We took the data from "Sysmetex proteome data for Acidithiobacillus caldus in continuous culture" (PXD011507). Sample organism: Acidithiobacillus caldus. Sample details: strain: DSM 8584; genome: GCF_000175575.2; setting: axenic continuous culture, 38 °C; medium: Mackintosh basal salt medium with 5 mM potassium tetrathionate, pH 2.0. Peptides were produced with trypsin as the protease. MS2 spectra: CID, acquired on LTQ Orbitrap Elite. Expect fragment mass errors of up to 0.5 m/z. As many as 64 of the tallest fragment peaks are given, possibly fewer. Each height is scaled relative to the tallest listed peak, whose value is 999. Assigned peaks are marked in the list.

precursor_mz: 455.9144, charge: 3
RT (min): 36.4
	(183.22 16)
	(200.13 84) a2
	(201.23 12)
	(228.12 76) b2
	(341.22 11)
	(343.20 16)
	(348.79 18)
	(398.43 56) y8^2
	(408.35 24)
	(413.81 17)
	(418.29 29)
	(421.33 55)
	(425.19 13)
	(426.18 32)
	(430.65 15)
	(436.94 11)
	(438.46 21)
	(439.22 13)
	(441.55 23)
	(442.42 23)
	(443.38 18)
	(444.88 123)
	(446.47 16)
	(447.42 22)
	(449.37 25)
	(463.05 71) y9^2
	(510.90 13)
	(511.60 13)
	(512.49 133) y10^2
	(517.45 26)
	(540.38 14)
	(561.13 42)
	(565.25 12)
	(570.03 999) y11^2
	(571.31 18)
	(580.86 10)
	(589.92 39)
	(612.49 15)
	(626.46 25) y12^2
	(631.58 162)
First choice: NLDVEVRGPGPGR - 0.99
PTMs: none; Formula: C57H96N20O19; Monoisotopic mass: 1364.7161 Da; Mass error: +3.9 ppm; Bonds covered: 5 of 12; Observed mass: 1364.721 Da; Order taken from the database: V6-R13